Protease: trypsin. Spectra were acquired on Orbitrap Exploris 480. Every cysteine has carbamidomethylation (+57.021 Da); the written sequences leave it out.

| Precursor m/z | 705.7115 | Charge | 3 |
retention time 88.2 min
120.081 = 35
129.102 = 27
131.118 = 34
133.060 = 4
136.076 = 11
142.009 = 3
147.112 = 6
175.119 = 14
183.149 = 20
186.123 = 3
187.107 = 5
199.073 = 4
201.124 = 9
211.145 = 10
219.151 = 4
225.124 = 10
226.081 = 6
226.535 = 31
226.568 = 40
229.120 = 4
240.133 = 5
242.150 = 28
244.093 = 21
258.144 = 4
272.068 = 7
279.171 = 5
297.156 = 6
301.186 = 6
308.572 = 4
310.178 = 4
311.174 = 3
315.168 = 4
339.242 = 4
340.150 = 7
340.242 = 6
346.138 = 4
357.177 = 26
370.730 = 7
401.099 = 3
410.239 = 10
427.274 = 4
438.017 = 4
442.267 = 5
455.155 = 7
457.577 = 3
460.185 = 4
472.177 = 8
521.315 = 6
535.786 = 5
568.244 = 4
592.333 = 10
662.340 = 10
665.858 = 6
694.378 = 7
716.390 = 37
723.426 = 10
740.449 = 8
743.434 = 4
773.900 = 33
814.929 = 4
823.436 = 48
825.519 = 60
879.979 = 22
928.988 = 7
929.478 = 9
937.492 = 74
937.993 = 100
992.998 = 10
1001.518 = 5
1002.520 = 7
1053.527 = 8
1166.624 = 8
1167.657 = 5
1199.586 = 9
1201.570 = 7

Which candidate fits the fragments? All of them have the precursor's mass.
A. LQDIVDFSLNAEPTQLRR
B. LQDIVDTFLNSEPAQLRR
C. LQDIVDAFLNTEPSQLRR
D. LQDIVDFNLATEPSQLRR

LQDIVDTFLNSEPAQLRR, option B.

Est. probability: 99%
Annotated peaks:
y_16++ isotope	937.993
y_16++	937.492
y_14++	823.436
y_12++	716.390
imm. F	120.081
y_13++	773.900
b_2	242.150
b_3	357.177
y_15++	879.979
QD internal	244.093
y_1	175.119
b_2-NH3	225.124
y_10++	592.333
y_6-NH3	723.426
y_17-NH3++	992.998
PAQL internal	410.239
DI-CO internal	201.124
y_10-NH3	1166.624
y_6	740.449
y_16-NH3++	928.988
y_6++	370.730
b_3-NH3	340.150
y_11++	665.858
PAQ internal	297.156
y_17++	1001.518
y_9++	535.786
LNS internal	315.168
y_14-NH3++	814.929
DI internal	229.120
y_3-NH3	427.274